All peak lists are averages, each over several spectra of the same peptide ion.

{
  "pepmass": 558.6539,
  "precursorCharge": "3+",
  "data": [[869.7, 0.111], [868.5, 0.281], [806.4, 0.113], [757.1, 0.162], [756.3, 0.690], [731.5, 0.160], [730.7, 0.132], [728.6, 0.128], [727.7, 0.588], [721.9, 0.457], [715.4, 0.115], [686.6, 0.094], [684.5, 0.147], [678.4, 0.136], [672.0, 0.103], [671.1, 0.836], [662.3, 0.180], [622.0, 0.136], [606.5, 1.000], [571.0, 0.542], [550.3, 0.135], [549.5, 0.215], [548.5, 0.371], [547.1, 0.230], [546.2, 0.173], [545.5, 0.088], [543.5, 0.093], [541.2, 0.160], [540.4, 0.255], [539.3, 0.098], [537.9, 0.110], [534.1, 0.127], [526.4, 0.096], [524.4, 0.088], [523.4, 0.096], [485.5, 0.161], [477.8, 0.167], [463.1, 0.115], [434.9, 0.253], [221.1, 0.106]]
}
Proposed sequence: YGLEAGSKPSPLTILK (confidence 99%)
Modified residues: none
Intensity explained: 54%
From protein: Uncharacterized protein PB1A10.16, mitochondrial (SPAPB1A10.16, P0CAN9)
Position in protein: 87-102
Taxon: Schizosaccharomyces pombe
Residues whose order the peaks leave open: G6-S7, P9-S10, P11-K16
Matched peaks: 221.1 b2, 434.9 y8^2+, 463.1 b4, 485.5 y14^3+, 571.0 y11^2+, 606.5 y12^2+, 671.1 y13^2+, 678.4 b7, 684.5 y6, 727.7 y14^2+, 756.3 y15^2+, 806.4 b8, 868.5 y8

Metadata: Sample source (organism): Schizosaccharomyces pombe. The experiment used CID for fragmentation. Expect fragment mass errors of up to 0.5 m/z.